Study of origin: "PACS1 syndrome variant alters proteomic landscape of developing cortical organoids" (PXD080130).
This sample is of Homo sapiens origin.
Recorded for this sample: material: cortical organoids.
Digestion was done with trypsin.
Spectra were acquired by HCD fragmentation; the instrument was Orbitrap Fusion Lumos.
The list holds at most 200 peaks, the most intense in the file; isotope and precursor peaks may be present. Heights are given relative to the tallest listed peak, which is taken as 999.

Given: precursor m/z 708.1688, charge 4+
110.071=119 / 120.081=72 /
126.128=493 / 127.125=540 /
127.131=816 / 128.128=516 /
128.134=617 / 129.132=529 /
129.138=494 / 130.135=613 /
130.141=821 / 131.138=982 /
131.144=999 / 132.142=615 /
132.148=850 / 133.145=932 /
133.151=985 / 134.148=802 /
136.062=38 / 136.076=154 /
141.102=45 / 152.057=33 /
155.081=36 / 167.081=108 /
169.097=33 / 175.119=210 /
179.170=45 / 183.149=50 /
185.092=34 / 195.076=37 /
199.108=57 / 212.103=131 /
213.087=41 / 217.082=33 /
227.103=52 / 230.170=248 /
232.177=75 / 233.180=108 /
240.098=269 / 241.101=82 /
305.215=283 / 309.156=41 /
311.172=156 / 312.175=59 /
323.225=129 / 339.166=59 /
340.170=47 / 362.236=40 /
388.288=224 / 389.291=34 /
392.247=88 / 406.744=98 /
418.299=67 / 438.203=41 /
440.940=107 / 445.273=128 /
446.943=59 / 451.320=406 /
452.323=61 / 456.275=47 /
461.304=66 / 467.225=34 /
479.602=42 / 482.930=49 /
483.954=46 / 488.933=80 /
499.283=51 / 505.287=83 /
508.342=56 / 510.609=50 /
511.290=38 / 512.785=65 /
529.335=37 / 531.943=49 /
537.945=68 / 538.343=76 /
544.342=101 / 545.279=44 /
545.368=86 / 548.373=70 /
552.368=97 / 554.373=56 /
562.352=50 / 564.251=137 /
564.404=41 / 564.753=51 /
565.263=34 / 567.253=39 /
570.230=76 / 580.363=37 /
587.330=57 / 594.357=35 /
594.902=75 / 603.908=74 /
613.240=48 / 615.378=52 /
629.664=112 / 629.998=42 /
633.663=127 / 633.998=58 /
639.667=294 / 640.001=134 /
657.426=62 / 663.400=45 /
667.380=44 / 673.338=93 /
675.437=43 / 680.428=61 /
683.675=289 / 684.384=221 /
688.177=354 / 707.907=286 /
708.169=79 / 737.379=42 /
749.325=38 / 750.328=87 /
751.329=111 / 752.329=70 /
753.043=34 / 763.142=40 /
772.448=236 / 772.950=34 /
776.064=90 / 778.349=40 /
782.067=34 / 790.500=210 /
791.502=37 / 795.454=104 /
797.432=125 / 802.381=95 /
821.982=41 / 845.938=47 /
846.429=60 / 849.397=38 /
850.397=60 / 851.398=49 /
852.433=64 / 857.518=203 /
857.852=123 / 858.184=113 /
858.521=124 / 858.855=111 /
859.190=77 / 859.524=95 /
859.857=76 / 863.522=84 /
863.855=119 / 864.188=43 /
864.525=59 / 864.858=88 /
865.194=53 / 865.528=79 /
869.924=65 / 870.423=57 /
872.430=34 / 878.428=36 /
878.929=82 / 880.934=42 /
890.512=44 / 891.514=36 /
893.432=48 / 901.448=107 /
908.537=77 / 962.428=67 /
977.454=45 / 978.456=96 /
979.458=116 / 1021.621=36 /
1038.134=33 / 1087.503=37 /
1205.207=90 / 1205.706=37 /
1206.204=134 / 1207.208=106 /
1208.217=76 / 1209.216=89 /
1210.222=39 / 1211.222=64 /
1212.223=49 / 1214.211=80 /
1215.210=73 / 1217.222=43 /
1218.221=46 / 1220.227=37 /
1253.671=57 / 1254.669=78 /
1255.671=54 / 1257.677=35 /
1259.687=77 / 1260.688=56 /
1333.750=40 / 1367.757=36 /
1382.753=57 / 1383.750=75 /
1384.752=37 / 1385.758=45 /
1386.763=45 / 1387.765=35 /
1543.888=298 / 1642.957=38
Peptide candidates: {"[+304.2071]-GT[+79.9663]VIK[+304.2071]VPLK[+304.2071]VEQANNAR": 0.99}
Elemental formula: C104[13C]21H217N28[15N]6O36P | Bonds covered: 11 of 16 | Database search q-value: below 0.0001 | Species: Homo sapiens | Precursor neutral mass: 2828.646 Da | Residues whose order the peaks leave open: V3-I4, P7-L8, A13-A16
What each peak is: {"175.119": "y1", "545.279": "y5", "673.338": "y6", "802.381": "y7", "901.448": "y8", "1333.750": "y9", "667.380": "y9²⁺", "1543.888": "y11", "772.448": "y11²⁺", "1642.957": "y12", "821.982": "y12²⁺", "1038.134": "y13²⁺", "763.142": "y15³⁺", "362.236": "b1", "594.357": "b5²⁺", "445.273": "b2-H3PO4", "544.342": "b3-H3PO4", "657.426": "b4-H3PO4", "545.368": "b5-H3PO4²⁺", "594.902": "b6-H3PO4²⁺", "683.675": "p-H3PO4⁴⁺", "708.169": "p⁴⁺", "305.215": "intact tag", "126.128": "reporter", "127.125": "reporter", "127.131": "reporter", "128.128": "reporter", "128.134": "reporter", "129.132": "reporter", "129.138": "reporter", "130.135": "reporter", "130.141": "reporter", "131.138": "reporter", "131.144": "reporter", "132.142": "reporter", "132.148": "reporter", "133.145": "reporter", "133.151": "reporter", "134.148": "reporter", "772.950": "y11²⁺ 13C"}